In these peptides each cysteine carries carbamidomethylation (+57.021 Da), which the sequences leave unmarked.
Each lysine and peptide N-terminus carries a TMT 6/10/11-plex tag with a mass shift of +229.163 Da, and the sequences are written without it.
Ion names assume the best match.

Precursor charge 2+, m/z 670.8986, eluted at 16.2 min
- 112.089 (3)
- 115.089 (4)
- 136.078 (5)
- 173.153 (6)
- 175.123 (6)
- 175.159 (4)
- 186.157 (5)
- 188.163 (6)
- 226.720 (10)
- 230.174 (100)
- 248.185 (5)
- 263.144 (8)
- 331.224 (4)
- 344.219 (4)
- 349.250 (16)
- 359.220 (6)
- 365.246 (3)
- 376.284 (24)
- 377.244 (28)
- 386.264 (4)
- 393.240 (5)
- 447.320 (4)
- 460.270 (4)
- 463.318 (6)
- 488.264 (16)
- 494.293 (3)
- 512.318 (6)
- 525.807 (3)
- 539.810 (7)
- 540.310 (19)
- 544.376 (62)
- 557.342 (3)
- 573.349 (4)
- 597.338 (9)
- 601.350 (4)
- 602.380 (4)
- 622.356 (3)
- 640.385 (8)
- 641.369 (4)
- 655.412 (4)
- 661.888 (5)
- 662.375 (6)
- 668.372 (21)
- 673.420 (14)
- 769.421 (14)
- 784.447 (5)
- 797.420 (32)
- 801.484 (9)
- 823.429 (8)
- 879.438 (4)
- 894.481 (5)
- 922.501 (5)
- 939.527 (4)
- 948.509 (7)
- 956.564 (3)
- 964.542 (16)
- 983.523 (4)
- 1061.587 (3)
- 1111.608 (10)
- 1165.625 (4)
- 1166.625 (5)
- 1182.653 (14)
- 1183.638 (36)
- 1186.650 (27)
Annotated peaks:
mz,ion
376.28,y1
447.32,y2
544.38,y3
673.42,y4
801.48,y5
964.54,y6
377.24,b1
540.31,b2
668.37,b3
797.42,b4
894.48,b5
655.41,y4-H2O
784.45,y5-NH3
349.25,a1
512.32,a2
640.39,a3
769.42,a4
661.89,parent-H2O 2+
662.38,parent-NH3 2+
136.08,imm. Y
230.17,tag ion
First choice: FYQEPAK
Reliability: 0.99
Could also be: -
Mods: only the fixed ones; Chemical formula: C58[13C]8H99N11[15N]2O16; Calculated monoisotopic mass: 1339.7542 Da; Precursor error: +21.2 ppm; Matched intensity: 58%; Bond coverage: 6 of 6; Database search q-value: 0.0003

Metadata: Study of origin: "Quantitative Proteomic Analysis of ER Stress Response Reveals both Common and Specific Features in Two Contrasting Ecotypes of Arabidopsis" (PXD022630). Taxon: Arabidopsis thaliana. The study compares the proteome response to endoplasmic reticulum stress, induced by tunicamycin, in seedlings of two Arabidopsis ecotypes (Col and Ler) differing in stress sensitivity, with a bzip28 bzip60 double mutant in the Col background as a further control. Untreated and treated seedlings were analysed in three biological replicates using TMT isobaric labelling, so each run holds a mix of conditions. Conditions of this sample: material: whole seedlings. The digestion used trypsin. Instrument: Q Exactive (fragmentation by HCD).